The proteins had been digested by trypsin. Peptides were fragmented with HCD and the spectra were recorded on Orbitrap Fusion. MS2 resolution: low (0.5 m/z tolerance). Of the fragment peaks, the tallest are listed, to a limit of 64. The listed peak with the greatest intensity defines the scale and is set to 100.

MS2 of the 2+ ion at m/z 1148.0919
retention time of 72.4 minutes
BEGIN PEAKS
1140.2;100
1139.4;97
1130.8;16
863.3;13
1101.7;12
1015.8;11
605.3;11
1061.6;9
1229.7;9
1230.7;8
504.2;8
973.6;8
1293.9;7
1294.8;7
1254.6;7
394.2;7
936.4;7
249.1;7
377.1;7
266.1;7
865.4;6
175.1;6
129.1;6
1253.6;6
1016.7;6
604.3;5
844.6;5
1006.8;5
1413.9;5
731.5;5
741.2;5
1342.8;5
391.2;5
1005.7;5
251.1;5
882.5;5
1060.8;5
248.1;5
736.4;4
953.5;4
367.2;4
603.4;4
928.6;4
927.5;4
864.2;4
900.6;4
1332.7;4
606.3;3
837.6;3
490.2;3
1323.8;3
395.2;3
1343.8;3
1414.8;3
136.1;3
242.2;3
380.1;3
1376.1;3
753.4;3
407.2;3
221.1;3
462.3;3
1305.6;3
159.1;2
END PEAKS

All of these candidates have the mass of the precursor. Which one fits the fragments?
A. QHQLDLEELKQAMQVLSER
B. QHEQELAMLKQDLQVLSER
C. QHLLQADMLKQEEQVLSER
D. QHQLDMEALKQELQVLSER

The answer is QHQLDMEALKQELQVLSER, option D. Matched b and y ions: 13 for A, 12 for B, 9 for C and 19 for D.

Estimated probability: 99%
Peak assignments: y1 = 175.1 | b2-H2O = 248.1 | b2-NH3 = 249.1 | b2 = 266.1 | b3-NH3 = 377.1 | y3 = 391.2 | b3 = 394.2 | b4-NH3 = 490.2 | y4 = 504.2 | y5 = 603.4 | b5-H2O = 604.3 | b5-NH3 = 605.3 | b5-NH3 M+1 = 606.3 | y6 = 731.5 | b6-NH3 = 736.4 | b6 = 753.4 | y14++ = 837.6 | y7 = 844.6 | b7-NH3 = 865.4 | b7 = 882.5 | b8-NH3 = 936.4 | b8 = 953.5 | y8 = 973.6 | y17++ = 1015.8 | y9 = 1101.7 | p-H2O++ = 1139.4 | y10 = 1229.7 | y10 M+1 = 1230.7 | b11-NH3 = 1305.6 | y11 = 1342.8 | y11 M+1 = 1343.8 | y12 = 1413.9 | y12 M+1 = 1414.8